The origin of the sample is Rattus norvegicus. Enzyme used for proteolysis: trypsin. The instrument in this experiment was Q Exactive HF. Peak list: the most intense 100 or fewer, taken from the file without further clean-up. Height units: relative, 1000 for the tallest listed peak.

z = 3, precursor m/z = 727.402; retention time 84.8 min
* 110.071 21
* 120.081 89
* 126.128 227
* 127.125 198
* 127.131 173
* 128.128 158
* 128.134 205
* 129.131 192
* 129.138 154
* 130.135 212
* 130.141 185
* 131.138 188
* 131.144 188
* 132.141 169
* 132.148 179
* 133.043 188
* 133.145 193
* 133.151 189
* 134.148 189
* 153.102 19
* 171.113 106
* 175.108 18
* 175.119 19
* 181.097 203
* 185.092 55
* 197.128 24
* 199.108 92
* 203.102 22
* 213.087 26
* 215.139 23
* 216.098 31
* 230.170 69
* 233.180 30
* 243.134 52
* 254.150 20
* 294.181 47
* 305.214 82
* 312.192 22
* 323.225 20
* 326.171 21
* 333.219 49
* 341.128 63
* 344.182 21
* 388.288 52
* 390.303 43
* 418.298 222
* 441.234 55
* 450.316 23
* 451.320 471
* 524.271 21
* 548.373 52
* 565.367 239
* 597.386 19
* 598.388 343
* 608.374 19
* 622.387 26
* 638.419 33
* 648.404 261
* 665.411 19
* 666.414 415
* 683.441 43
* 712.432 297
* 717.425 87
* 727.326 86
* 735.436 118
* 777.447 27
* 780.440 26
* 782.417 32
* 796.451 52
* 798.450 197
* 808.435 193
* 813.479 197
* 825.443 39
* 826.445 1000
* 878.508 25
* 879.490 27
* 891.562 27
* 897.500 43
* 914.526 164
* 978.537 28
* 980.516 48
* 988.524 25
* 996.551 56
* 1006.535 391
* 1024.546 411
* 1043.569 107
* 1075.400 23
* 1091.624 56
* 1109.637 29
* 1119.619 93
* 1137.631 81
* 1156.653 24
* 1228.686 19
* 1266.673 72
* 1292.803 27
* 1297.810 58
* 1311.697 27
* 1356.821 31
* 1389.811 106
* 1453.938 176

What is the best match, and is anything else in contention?
* [TMTpro]-LFTC[Carbamidomethyl]PTLETTNFK[TMTpro] 99%

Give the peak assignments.
451.320	y1
598.388	y2
712.432	y3
813.479	y4
914.526	y5
1043.569	y6
1156.653	y7
418.298	b1
565.367	b2
666.414	b3
826.445	b4
1024.546	b6
1137.631	b7
1266.673	b8
796.451	y4-17
897.500	y5-17
648.404	b3-18
1006.535	b6-18
1119.619	b7-18
390.303	a1
638.419	a3
798.450	a4
996.551	a6
1109.637	a7
171.113	internal-PT-28
175.108	internal-TT-28
181.097	internal-PT-18
185.092	internal-TT-18
197.128	internal-TL-18
199.108	internal-PT
203.102	internal-TT
215.139	internal-TL
216.098	internal-TN
243.134	internal-LE
294.181	internal-PTL-18
312.192	internal-PTL
326.171	internal-TLE-18
344.182	internal-TLE
441.234	internal-PTLE
120.081	F immonium
133.043	C(cam) immonium
305.214	cleaved tag
126.128	tag reporter
127.125	tag reporter
127.131	tag reporter
128.128	tag reporter
128.134	tag reporter
129.131	tag reporter
129.138	tag reporter
130.135	tag reporter
130.141	tag reporter
131.138	tag reporter
131.144	tag reporter
132.141	tag reporter
132.148	tag reporter
133.145	tag reporter
133.151	tag reporter
134.148	tag reporter

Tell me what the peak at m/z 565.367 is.
It is b2 at m/z 565.367: the first 2 residues (LF), charge 1+.

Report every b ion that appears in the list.
b1, b2, b3, b4, b6, b7 and b8.